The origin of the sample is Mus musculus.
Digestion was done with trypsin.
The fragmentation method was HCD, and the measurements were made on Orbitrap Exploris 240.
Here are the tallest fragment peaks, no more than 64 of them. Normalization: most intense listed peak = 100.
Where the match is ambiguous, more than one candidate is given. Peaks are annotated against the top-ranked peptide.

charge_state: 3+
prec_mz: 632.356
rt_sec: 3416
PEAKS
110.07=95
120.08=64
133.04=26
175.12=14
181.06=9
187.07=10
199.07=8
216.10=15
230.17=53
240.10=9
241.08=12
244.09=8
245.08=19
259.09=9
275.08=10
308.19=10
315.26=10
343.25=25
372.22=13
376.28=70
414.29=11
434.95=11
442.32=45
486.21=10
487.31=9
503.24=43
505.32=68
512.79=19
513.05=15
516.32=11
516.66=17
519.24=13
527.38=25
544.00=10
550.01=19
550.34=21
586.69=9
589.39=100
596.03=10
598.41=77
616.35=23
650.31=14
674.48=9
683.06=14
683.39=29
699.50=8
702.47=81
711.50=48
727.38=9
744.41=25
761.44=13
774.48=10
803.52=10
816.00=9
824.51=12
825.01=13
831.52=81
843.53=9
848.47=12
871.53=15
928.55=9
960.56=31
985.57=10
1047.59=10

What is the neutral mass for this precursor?
1894.046 Da, found by subtracting 1.00728 from the m/z and multiplying the difference by 3.

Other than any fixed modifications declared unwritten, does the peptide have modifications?
Reportable modification: yes; a TMT 6/10/11-plex tag on the N-terminus and a TMT 6/10/11-plex tag on K12.

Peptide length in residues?
12 residues long.

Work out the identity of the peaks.
y1+ (376.28); y2+ (505.32); y4+ (761.44); y5+ (848.47); b1+ (343.25); b2+ (442.32); b3+ (589.39); b4+ (702.47); b5+ (831.52); b6+ (960.56); b7+ (1047.59); y2-H2O+ (487.31); y3-NH3+ (616.35); y3-H2O++ (308.19); y4-NH3+ (744.41); y4-H2O++ (372.22); a1+ (315.26); a4+ (674.48); a5+ (803.52); int SQ (216.10); int EE-H2O (241.08); int EE (259.09); int FLEE (519.24); imm. F (120.08); cleaved tag (230.17)

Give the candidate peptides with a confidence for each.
{"(tmt)-IVFLEESSQQEK(tmt)": 0.99}